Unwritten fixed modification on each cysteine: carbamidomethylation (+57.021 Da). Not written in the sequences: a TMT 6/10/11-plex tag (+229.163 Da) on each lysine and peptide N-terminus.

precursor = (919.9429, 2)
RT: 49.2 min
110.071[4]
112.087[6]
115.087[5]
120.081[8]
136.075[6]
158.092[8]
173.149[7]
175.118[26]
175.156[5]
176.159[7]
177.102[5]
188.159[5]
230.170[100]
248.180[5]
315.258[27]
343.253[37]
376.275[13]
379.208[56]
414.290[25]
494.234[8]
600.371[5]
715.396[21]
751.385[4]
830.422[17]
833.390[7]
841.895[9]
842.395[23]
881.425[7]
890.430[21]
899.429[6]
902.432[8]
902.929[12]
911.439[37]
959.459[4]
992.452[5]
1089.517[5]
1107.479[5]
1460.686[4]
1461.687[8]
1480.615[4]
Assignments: y(1) at 175.12, y(3) at 379.21, y(4) at 494.23, y(6) at 751.39, b(1) at 343.25, b(2) at 414.29, b(3) at 600.37, b(4) at 715.40, b(5) at 830.42, b(6) at 959.46, b(10) at 1460.69, y(1)-NH3 at 158.09, a(1) at 315.26, precursor-NH3^2+ at 911.44, imm. R-NH3 at 112.09, imm. F at 120.08, cleaved tag at 230.17
Proposed peptides:
1) IAWDDEETRDGFR (99%)
Chemical formula: C77[13C]4H120N21[15N]O27 | Calculated monoisotopic mass: 1837.8798 Da | Precursor mass error: -4.6 ppm | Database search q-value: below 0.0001 | Observed mass: 1837.871 Da | Order not shown by the fragments: T8-R9, G11-F12

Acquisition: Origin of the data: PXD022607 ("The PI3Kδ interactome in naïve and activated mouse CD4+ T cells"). Material from Mus musculus was analysed. Recorded for this sample: material: CD4+ T cell blasts; extract: streptavidin affinity purification; mixed: p110δ-AviTag vs control pull-down, unstimulated vs TCR-stimulated. Protease: trypsin. The peptide ions were fragmented by HCD; the mass spectrometer was Q Exactive Plus.